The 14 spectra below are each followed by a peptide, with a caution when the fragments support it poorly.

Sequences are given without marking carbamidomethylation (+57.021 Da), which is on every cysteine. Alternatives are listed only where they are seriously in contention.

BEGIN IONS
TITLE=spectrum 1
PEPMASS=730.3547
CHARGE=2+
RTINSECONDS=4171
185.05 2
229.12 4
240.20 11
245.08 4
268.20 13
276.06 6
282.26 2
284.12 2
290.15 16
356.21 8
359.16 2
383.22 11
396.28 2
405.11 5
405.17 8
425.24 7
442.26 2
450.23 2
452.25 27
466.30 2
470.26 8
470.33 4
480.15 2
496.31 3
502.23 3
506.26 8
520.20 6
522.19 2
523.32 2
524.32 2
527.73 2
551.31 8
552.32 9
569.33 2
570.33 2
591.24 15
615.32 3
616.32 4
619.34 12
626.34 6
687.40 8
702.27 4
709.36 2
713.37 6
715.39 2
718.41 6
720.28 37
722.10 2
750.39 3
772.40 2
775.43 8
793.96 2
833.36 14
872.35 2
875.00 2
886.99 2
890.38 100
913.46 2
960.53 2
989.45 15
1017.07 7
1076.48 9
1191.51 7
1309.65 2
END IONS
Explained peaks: 290.15 = y2 +DR, 405.17 = y3 +D, 520.20 = y4 +D, 591.24 = y5 +A, 720.28 = y6 +E, 833.36 = y7 +I, 890.38 = y8 +G, 989.45 = y9 +V, 1076.48 = y10 +S, 1191.51 = y11 +D, 702.27 = y6-H2O, 356.21 = a3, 229.12 = internal-LD, 359.16 = internal-DSVG
Proposed sequence: [Acetyl]-ILDSVGIEADDDR (prob. 0.90)
Modified residues: acetylation on the N-terminus | Matched intensity: 51%

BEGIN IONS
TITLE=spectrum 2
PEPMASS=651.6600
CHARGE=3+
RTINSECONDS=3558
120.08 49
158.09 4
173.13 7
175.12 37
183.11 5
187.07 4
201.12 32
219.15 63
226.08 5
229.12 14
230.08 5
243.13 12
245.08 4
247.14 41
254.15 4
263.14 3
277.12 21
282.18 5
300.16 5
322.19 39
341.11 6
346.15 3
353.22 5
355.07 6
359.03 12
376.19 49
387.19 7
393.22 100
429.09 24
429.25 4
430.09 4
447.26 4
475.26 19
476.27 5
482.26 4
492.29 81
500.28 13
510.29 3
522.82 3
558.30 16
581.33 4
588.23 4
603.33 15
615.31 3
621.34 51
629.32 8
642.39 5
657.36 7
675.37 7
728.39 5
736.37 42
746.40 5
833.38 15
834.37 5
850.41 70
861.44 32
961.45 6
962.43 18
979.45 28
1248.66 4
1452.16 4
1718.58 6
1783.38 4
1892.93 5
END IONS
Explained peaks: 175.12 = y1 +R, 322.19 = y2 +F, 393.22 = y3 +A, 492.29 = y4 +V, 621.34 = y5 +E, 736.37 = y6 +D, 850.41 = y7 +N, 979.45 = y8 +Q[Deamidated], 247.14 = b2 +VF, 376.19 = b3 +E, 475.26 = b4 +V, 675.37 = b6 +SL, 746.40 = b7 +A, 861.44 = b8 +D, 158.09 = y1-NH3, 603.33 = y5-H2O, 833.38 = y7-NH3, 962.43 = y8-NH3, 657.36 = b6-H2O, 728.39 = b7-H2O, 219.15 = a2, 173.13 = internal-SL-CO, 183.11 = internal-SL-H2O, 187.07 = internal-AD, 201.12 = internal-SL, 229.12 = internal-EV, 230.08 = internal-ND, 243.13 = internal-LQ[Deamidated], 245.08 = internal-DE, 277.12 = internal-FE, 300.16 = internal-LAD, 387.19 = internal-SLAD, 120.08 = F immonium
Proposed sequence: VFEVSLADLQ[Deamidated]NDEVAFR (prob. 0.98)
Modified residues: deamidation on Q10 | Matched intensity: 83%

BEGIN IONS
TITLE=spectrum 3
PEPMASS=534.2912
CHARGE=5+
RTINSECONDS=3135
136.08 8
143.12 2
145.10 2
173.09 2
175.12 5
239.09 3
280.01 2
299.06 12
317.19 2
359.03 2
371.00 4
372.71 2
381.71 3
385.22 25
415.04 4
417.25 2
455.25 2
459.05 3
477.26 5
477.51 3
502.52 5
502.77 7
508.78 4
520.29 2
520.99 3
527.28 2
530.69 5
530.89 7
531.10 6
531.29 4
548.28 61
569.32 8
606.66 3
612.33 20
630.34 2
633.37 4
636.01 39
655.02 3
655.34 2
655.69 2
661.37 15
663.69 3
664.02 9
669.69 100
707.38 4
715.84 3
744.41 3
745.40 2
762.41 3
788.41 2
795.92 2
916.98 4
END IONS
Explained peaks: 175.12 = y1 +R, 417.25 = y3 +LE, 508.78 = y8++, 569.32 = y13+++, 612.33 = y14+++ +E, 636.01 = y15+++ +A, 669.69 = y16+++ +T, 707.38 = y17+++ +I, 385.22 = b3 +RLD, 548.28 = b4 +Y, 661.37 = b5 +I, 762.41 = b6 +T, 381.71 = b6++, 788.41 = y12-NH3++, 744.41 = b6-H2O, 372.71 = b6-H2O++, 520.29 = a4, 633.37 = a5, 530.69 = p-H2O^5, 530.89 = p-NH3^5, 145.10 = internal-TA-CO, 173.09 = internal-TA, 136.08 = Y immonium
Proposed sequence: RLDYITAEIKRYESQLRDLER (prob. 0.90)
Modified residues: none | Matched intensity: 76%

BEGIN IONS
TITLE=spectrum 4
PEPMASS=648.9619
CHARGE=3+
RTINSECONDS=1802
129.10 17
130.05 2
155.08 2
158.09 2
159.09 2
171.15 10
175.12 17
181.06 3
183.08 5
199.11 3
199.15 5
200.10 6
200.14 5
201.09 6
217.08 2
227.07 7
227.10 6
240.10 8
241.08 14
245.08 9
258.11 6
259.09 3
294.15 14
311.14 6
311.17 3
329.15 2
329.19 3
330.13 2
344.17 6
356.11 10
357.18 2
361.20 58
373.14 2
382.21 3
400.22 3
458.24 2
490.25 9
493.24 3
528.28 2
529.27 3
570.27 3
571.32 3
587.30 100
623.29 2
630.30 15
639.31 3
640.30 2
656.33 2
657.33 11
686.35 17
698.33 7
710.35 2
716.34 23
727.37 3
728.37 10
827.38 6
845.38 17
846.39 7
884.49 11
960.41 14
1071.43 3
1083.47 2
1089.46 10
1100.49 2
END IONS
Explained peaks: 175.12 = y1 +R, 361.20 = y2 +W, 490.25 = y3 +E, 587.30 = y4 +P, 294.15 = y4++, 716.34 = y5 +E, 845.38 = y6 +E, 960.41 = y7 +D, 1089.46 = y8 +E, 200.14 = b2 +AK, 400.22 = b4 +AE, 528.28 = b5 +Q, 657.33 = b6 +Q[Deamidated], 728.37 = b7 +A, 493.24 = b9++ +QE, 1100.49 = b10 +D, 158.09 = y1-NH3, 344.17 = y2-NH3, 570.27 = y4-NH3, 698.33 = y5-H2O, 827.38 = y6-H2O, 1071.43 = y8-H2O, 382.21 = b4-H2O, 639.31 = b6-H2O, 640.30 = b6-NH3, 710.35 = b7-H2O, 1083.47 = b10-NH3, 183.08 = internal-AE-H2O, 199.11 = internal-EP-CO, 200.10 = internal-AQ, 201.09 = internal-AE, 217.08 = internal-ED-CO, 227.07 = internal-ED-H2O, 227.10 = internal-EP, 240.10 = internal-EQ-H2O, 241.08 = internal-EE-H2O, 245.08 = internal-ED, 258.11 = internal-EQ, 259.09 = internal-EE, 311.14 = internal-AEQ-H2O, 329.15 = internal-AEQ, 373.14 = internal-QED, 159.09 = W immonium
Proposed sequence: AKAEQQ[Deamidated]AQEDEEPEWR (prob. 0.60); else AKAEQ[Deamidated]QAQEDEEPEWR (prob. 0.35)

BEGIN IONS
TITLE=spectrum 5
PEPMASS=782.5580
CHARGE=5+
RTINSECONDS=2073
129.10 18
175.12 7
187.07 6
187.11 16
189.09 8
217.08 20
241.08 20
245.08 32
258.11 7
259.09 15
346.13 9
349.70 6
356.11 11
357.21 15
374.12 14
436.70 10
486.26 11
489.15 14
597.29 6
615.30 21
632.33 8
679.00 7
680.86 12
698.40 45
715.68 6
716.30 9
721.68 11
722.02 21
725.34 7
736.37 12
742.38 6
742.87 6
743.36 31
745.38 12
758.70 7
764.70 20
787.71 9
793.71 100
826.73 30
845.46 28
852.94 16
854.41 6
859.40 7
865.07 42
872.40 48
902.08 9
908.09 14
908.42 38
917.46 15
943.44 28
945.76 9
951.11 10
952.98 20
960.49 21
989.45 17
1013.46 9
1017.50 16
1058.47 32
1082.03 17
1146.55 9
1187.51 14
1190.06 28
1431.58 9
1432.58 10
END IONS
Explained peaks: 175.12 = y1 +R, 698.40 = y6, 349.70 = y6++, 845.46 = y7 +F, 960.49 = y8 +D, 680.86 = y12++, 745.38 = y13++ +E, 852.94 = y15++ +SK, 917.46 = y16++ +E, 952.98 = y17++ +A, 1017.50 = y18++ +E, 1082.03 = y19++ +E, 721.68 = y19+++, 1146.55 = y20++ +E, 764.70 = y20+++, 1190.06 = y21++ +S, 793.71 = y21+++, 826.73 = y22+++ +V, 865.07 = y23+++ +D, 908.09 = y24+++ +E, 951.11 = y25+++ +E, 989.45 = y26+++ +D, 357.21 = b3 +KVE, 486.26 = b4 +E, 615.30 = b5 +E, 743.36 = b6 +Q, 872.40 = b7 +E, 436.70 = b7++, 943.44 = b8 +A, 1058.47 = b9 +D, 1187.51 = b10 +E, 1431.58 = b12 +ED, 716.30 = b12++, 736.37 = y13-H2O++, 597.29 = b5-H2O, 725.34 = b6-H2O, 187.07 = internal-AD, 187.11 = internal-VS, 189.09 = internal-SE-CO, 217.08 = internal-SE, 241.08 = internal-EE-H2O, 245.08 = internal-DE, 258.11 = internal-EQ, 259.09 = internal-EE, 346.13 = internal-SEE, 356.11 = internal-DEE-H2O, 374.12 = internal-DEE, 489.15 = internal-DEED, 722.02 = y19+++ isotope, 908.42 = y24+++ isotope, 1432.58 = b12 isotope
Proposed sequence: KVEEEQEADEEDVSEEEAESKEGTNKDFPQNAIR (prob. 0.99)
Modified residues: none | Matched intensity: 90%

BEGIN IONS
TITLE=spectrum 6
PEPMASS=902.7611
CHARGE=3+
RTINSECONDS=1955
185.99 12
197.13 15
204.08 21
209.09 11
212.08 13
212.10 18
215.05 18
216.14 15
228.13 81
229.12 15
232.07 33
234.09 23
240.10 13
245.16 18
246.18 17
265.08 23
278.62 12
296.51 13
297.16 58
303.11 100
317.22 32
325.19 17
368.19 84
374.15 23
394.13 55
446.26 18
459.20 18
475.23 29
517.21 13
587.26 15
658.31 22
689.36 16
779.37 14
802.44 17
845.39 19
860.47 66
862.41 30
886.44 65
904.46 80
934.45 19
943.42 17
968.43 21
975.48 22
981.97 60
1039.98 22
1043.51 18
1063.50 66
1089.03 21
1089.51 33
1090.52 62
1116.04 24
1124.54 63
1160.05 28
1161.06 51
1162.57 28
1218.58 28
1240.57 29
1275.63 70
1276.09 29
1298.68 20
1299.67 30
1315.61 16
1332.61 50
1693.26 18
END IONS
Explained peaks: 246.18 = y2 +VK, 317.22 = y3 +A, 446.26 = y4 +E, 862.41 = y7 +CQQ, 975.48 = y8 +L, 1090.52 = y9 +D, 1218.58 = y10 +Q, 1332.61 = y11 +N, 981.97 = y16++, 1124.54 = y19++ +AVD, 1160.05 = y20++ +A, 228.13 = b2 +[Carbamyl]-IA, 459.20 = b4 +CA, 779.37 = y13-H2O++, 303.11 = internal-ACA, 374.15 = internal-ACAA, 517.21 = internal-QDLC
Proposed sequence: [Carbamyl]-IACAAVDCVKDKNQDLCQQEAVK (prob. 0.99)
Modified residues: carbamylation on the N-terminus | Matched intensity: 33%

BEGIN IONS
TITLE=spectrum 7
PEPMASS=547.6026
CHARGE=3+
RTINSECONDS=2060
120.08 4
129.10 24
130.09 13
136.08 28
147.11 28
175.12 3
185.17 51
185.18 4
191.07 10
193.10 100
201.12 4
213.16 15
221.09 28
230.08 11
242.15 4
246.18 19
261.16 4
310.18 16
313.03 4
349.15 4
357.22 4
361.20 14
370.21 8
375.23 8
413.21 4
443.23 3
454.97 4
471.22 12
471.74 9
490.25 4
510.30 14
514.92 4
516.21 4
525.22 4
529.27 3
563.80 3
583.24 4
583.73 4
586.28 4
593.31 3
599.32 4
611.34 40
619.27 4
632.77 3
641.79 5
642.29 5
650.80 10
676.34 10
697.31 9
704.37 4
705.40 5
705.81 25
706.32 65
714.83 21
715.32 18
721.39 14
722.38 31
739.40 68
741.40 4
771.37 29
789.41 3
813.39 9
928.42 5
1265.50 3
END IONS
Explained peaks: 147.11 = y1 +K, 246.18 = y2 +V, 375.23 = y3 +E, 490.25 = y4 +D, 676.34 = y5 +W, 813.39 = y6 +H, 928.42 = y7 +D, 586.28 = y9++ +DK, 650.80 = y10++ +E, 714.83 = y11++ +Q, 771.37 = y12++ +L, 213.16 = b2 +VL, 129.10 = y1-H2O, 130.09 = y1-NH3, 357.22 = y3-H2O, 641.79 = y10-H2O++, 642.29 = y10-NH3++, 705.81 = y11-H2O++, 706.32 = y11-NH3++, 185.17 = a2
Proposed sequence: VLQEDKDHWDEVK (prob. 0.99)
Modified residues: none | Matched intensity: 40%

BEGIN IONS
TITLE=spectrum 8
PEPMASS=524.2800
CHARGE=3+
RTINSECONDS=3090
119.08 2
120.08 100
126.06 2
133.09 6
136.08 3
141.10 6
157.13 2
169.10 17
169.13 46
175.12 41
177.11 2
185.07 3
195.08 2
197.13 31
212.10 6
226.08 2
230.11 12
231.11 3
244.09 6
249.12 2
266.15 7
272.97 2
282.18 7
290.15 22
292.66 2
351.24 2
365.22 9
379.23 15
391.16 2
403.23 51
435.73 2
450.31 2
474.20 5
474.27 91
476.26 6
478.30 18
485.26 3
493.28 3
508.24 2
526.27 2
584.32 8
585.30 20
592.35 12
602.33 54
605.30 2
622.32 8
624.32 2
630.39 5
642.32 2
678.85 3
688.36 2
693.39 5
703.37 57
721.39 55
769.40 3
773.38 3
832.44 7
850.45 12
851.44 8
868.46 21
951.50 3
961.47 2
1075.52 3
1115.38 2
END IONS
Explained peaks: 175.12 = y1 +R, 290.15 = y2 +D, 403.23 = y3 +L, 474.27 = y4 +A, 602.33 = y5 +Q, 703.37 = y6 +T, 850.45 = y7 +F, 197.13 = b2 +VP, 365.22 = b4 +PA, 478.30 = b5 +I, 592.35 = b6 +N, 721.39 = b7 +Q[Deamidated], 868.46 = b8 +F, 584.32 = y5-H2O, 585.30 = y5-NH3, 292.66 = y5-H2O++, 961.47 = y8-H2O, 1075.52 = y9-H2O, 678.85 = y12-H2O++, 951.50 = b9-H2O, 169.13 = a2, 450.31 = a5, 141.10 = internal-PA-CO, 169.10 = internal-PA, 212.10 = internal-TQ-H2O, 230.11 = internal-TQ, 231.11 = internal-FT-H2O, 244.09 = internal-NQ[Deamidated], 249.12 = internal-FT, 266.15 = internal-PPA, 282.18 = internal-PAI, 379.23 = internal-PPAI, 391.16 = internal-NQ[Deamidated]F, 493.28 = internal-PPAIN, 622.32 = internal-PPAINQ[Deamidated], 120.08 = F immonium
Proposed sequence: VPPAINQ[Deamidated]FTQALDR (prob. 0.70); else VPPAIN[Deamidated]QFTQALDR (prob. 0.25)

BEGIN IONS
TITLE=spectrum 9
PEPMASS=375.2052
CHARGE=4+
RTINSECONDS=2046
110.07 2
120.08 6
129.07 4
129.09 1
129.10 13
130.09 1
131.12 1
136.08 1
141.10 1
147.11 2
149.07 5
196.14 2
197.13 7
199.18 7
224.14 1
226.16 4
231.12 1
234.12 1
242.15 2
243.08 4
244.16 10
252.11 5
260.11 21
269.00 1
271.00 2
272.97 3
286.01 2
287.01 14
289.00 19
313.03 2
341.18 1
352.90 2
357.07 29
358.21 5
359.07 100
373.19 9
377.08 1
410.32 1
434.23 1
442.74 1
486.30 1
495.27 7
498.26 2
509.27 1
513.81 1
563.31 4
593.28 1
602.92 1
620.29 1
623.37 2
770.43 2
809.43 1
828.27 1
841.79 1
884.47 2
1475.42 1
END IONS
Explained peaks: 147.11 = y1 +K, 244.16 = y2 +P, 358.21 = y3 +N, 495.27 = y4 +H, 623.37 = y5 +K, 770.43 = y6 +F, 884.47 = y7 +N, 442.74 = y7++, 563.31 = y9++ +LQ, 260.11 = b2 +MQ, 373.19 = b3 +I, 129.10 = y1-H2O, 130.09 = y1-NH3, 226.16 = y2-H2O, 341.18 = y3-NH3, 498.26 = y8-NH3++, 243.08 = b2-NH3, 110.07 = H immonium, 120.08 = F immonium
Proposed sequence: MQILQNFKHNPK (prob. 0.99)
Modified residues: none | Matched intensity: 31%

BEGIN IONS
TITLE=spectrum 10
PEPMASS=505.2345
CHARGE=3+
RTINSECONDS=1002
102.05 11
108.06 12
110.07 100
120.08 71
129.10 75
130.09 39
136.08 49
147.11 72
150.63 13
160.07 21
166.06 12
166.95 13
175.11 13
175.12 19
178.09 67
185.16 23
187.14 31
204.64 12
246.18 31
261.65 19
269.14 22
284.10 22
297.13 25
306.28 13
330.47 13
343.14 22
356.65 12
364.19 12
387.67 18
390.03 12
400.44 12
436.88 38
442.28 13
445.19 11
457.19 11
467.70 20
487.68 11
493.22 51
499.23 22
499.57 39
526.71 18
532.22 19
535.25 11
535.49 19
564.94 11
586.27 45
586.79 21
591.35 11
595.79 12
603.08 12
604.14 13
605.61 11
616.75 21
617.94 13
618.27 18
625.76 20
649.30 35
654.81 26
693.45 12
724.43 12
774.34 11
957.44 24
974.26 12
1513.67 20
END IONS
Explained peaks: 147.11 = y1 +K, 246.18 = y2 +V, 535.25 = y4 +CE, 649.30 = y5 +N, 586.27 = y10++, 654.81 = y11++ +H, 436.88 = y11+++, 343.14 = b2 +[Acetyl]-YH, 129.10 = y1-H2O, 130.09 = y1-NH3, 625.76 = b10-H2O++, 178.09 = a1, 499.23 = p-H2O+++, 499.57 = p-NH3+++, 102.05 = E immonium, 110.07 = H immonium, 136.08 = Y immonium
Proposed sequence: [Acetyl]-YHTINGHNCEVK (prob. 0.99)
Modified residues: acetylation on the N-terminus | Matched intensity: 46%

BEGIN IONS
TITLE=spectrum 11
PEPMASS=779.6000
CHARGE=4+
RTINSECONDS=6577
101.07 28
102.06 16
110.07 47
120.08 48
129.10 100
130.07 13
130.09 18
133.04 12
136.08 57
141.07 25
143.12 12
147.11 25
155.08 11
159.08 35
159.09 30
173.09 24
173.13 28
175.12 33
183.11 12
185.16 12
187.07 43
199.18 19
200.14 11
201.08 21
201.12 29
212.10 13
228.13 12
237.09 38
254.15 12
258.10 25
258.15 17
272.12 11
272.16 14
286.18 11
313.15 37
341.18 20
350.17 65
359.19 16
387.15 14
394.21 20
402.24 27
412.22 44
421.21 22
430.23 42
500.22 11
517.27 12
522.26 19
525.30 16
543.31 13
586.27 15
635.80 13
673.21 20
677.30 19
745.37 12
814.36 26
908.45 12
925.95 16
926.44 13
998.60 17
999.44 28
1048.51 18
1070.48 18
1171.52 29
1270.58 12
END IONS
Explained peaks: 175.12 = y1 +R, 402.24 = y3 +NL, 517.27 = y4 +D, 677.30 = y5 +C, 814.36 = y6 +H, 272.12 = y6+++, 999.44 = y8 +GQ, 500.22 = y8++, 1070.48 = y9 +A, 1171.52 = y10 +T, 586.27 = y10++, 1270.58 = y11 +V, 635.80 = y11++, 187.07 = b2 +AD, 258.10 = b3 +A, 387.15 = b4 +E, 159.08 = a2, 421.21 = internal-KYE, 522.26 = internal-TKYE, 101.07 = Q immonium, 102.06 = E immonium, 110.07 = H immonium, 133.04 = C(cam) immonium, 136.08 = Y immonium, 159.09 = W immonium
Proposed sequence: ADAEAWYQTKYEEMQVTAGQHCDNLR as its M+1 isotope (prob. 0.90)
Modified residues: only the fixed ones | Matched intensity: 40%

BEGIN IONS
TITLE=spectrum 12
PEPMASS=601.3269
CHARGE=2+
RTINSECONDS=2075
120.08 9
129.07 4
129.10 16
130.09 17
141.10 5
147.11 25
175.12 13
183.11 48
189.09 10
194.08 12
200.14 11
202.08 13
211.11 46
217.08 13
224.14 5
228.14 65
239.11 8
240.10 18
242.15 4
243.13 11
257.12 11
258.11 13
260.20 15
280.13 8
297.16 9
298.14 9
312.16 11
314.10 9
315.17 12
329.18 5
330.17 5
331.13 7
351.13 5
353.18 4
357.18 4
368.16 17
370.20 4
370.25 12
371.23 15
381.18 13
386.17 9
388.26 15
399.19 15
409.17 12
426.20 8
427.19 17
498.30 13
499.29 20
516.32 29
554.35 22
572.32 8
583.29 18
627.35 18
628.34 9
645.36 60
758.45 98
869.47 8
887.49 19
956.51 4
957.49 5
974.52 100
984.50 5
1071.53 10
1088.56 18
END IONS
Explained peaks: 147.11 = y1 +K, 260.20 = y2 +L, 388.26 = y3 +Q, 516.32 = y4 +Q, 645.36 = y5 +Q[Deamidated], 758.45 = y6 +L, 887.49 = y7 +E, 974.52 = y8 +S, 1088.56 = y9 +N, 228.14 = b2 +LN, 315.17 = b3 +S, 129.10 = y1-H2O, 130.09 = y1-NH3, 370.25 = y3-H2O, 371.23 = y3-NH3, 498.30 = y4-H2O, 499.29 = y4-NH3, 628.34 = y5-NH3, 869.47 = y7-H2O, 956.51 = y8-H2O, 957.49 = y8-NH3, 1071.53 = y9-NH3, 211.11 = b2-NH3, 297.16 = b3-H2O, 298.14 = b3-NH3, 426.20 = b4-H2O, 427.19 = b4-NH3, 200.14 = a2, 189.09 = internal-SE-CO, 202.08 = internal-NS, 217.08 = internal-SE, 242.15 = internal-QL, 243.13 = internal-EL, 257.12 = internal-QQ, 258.11 = internal-Q[Deamidated]Q, 312.16 = internal-SEL-H2O, 330.17 = internal-SEL, 331.13 = internal-NSE, 386.17 = internal-Q[Deamidated]QQ
Proposed sequence: LNSELQ[Deamidated]QQLK (prob. 0.98)
Modified residues: deamidation on Q6 | Matched intensity: 73%

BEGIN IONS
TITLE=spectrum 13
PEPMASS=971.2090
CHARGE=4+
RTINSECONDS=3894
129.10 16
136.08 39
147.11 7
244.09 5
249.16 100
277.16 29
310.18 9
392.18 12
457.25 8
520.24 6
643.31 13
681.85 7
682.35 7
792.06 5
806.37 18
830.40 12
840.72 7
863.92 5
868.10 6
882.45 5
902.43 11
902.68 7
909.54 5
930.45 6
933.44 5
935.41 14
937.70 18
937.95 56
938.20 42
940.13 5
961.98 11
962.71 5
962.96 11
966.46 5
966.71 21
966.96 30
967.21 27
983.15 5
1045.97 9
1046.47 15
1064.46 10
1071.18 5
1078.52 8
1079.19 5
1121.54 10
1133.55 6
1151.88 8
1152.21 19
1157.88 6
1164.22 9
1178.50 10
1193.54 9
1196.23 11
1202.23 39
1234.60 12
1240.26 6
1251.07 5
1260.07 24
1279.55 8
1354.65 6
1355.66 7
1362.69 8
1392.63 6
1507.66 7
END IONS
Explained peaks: 147.11 = y1 +K, 310.18 = y2 +Y, 457.25 = y3 +F, 643.31 = y5 +GE, 806.37 = y6 +Y, 935.41 = y7 +E, 1064.46 = y8 +E, 1202.23 = y29+++, 277.16 = b2 +YI, 392.18 = b3 +D, 520.24 = b4 +Q, 1133.55 = b9, 1234.60 = b10 +T, 1362.69 = b11 +K, 681.85 = b11++, 129.10 = y1-H2O, 249.16 = a2, 966.46 = p-H2O++++, 966.71 = p-NH3++++, 244.09 = internal-DQ, 136.08 = Y immonium, 682.35 = b11++ isotope, 966.96 = p-NH3++++ isotope, 967.21 = p-NH3++++ 2nd isotope
Proposed sequence: YIDQEELNKTKPIWTRNTEDITQEEYGEFYK as its M+1 isotope (prob. 0.65); else YIDQEELNKTKPIWTRN[Deamidated]TEDITQEEYGEFYK (prob. 0.10); else YIDQEELNKTKPIWTRNTEDITQ[Deamidated]EEYGEFYK (prob. 0.05)

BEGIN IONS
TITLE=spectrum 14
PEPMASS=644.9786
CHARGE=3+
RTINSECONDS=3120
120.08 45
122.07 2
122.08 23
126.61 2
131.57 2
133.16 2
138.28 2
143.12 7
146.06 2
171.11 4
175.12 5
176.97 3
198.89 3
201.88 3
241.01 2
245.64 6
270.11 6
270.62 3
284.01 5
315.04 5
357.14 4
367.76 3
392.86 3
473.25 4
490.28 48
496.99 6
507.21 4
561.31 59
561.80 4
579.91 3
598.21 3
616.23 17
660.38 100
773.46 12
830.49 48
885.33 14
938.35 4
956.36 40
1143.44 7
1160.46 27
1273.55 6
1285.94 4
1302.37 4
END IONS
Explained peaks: 175.12 = y1 +R, 490.28 = y4 +PFA, 245.64 = y4++, 561.31 = y5 +A, 660.38 = y6 +V, 773.46 = y7 +I, 830.49 = y8 +G, 616.23 = b9, 885.33 = b12 +PGD, 956.36 = b13 +A, 1160.46 = b15 +FG, 1273.55 = b16 +I, 473.25 = y4-NH3, 938.35 = b13-H2O, 143.12 = internal-GI-CO, 171.11 = internal-GI, 270.11 = internal-GDP, 120.08 = F immonium
Proposed sequence: AGSGGGGGDPGDAFGIVAPFAR (prob. 0.90)
Modified residues: none | Matched intensity: 81%

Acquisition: The sample was prepared from Homo sapiens. Proteins were proteolysed with trypsin. Spectra were acquired by HCD fragmentation.